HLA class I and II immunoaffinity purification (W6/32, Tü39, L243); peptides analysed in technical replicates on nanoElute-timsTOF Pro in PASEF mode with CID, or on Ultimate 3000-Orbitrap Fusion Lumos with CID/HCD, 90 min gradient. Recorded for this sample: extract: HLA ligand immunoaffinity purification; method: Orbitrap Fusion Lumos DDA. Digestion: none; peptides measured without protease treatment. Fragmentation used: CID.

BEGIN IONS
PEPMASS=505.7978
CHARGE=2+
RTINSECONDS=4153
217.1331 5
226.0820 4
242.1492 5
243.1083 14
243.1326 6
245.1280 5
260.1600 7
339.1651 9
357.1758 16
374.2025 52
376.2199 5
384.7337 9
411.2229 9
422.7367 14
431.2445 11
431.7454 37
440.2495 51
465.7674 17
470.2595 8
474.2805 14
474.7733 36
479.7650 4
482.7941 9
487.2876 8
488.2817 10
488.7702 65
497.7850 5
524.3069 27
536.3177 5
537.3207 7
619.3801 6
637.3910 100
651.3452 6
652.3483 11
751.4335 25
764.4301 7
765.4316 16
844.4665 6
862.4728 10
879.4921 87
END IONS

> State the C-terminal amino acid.
L/I, leucine or isoleucine.

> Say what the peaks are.
- 260.16: y2
- 374.20: y3
- 487.29: y4
- 411.22: b4
- 524.31: b5
- 637.39: b6
- 751.43: b7
- 879.49: b8
- 242.15: y2-H2O
- 243.13: y2-NH3
- 357.18: y3-NH3
- 470.26: y4-NH3
- 619.38: b6-H2O
- 862.47: b8-NH3
- 243.11: NQ internal

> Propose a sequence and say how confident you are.
LPAELINQI
Estimated probability: 0.95